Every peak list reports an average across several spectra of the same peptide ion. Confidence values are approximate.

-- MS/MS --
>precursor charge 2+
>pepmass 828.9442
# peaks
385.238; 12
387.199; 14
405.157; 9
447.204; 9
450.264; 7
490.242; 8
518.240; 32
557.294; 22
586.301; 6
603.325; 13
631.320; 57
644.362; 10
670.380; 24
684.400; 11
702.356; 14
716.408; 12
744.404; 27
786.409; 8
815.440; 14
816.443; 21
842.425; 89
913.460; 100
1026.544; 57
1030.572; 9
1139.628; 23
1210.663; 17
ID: MALMALIAGDLPAVDR, strong
Mods: none; Chemical formula: C72H125N19O21S2; Calculated mass: 1655.8739 Da; Order not fixed by the main ion series: M1-M4, G9-D10, P12-R16
Labelled peaks: ALMA internal = 387.199 | b4 = 447.204 | a5 = 490.242 | b5 = 518.240 | y5 = 557.294 | a6 = 603.325 | b6 = 631.320 | y6 = 670.380 | a7 = 716.408 | b7 = 744.404 | b8 = 815.440 | y8 = 842.425 | y9 = 913.460 | y10 = 1026.544 | y11 = 1139.628 | y12 = 1210.663

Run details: Source species: Zea mays. Spectra were acquired by CID fragmentation.